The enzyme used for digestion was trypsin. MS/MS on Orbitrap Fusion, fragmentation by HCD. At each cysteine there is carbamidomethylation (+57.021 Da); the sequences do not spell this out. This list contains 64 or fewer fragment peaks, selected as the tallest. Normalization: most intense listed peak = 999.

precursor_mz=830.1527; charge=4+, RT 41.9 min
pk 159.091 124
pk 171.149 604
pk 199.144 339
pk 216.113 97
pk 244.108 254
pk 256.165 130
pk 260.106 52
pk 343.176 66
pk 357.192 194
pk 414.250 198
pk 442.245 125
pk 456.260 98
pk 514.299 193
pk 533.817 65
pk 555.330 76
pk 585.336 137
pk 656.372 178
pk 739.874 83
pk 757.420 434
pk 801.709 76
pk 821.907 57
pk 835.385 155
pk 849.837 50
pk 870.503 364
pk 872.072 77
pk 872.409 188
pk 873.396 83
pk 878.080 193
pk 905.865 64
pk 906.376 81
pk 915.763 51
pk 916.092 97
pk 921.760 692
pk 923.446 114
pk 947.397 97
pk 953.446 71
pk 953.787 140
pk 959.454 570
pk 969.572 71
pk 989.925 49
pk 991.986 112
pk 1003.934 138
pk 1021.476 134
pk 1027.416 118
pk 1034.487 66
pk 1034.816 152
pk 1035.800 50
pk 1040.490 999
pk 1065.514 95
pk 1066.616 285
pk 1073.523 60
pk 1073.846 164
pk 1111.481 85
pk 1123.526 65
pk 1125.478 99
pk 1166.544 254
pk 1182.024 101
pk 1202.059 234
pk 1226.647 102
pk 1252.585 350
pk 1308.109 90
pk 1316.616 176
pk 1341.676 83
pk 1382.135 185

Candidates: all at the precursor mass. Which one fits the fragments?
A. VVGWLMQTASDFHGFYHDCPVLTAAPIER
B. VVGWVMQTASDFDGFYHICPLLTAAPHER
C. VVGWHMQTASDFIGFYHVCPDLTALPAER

A. b and y ions matched to peaks: 30 for A, 7 for B and 14 for C.

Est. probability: 99%
Fragment ions: 1040.49: y27^3; 921.76: y24^3; 171.15: a2; 959.45: y25^3; 757.42: y7; 870.50: y8; 1252.59: y22^2; 199.14: b2; 1066.62: y10; 1166.54: y20^2; 244.11: int(GW); 1202.06: y21^2; 414.25: a4; 357.19: int(GWL); 514.30: y4; 878.08: y23^3; 1382.14: y24^2; 656.37: y6; 1316.62: y23^2; 835.39: y22^3; 585.34: y5; 1021.48: y26^3; 256.17: b3; 442.25: b4; 159.09: Imm-W; 923.45: y16^2; 991.99: y17^2; 1226.65: y11; 456.26: int(VGWL); 216.11: int(GW-CO); 1065.51: y18^2; 1308.11: y23-NH3^2; 739.87: y13^2; 1341.68: y12; 555.33: b5; 801.71: y21^3; 969.57: y9; 343.18: int(VGW); 533.82: y10^2; 260.11: int(MQ)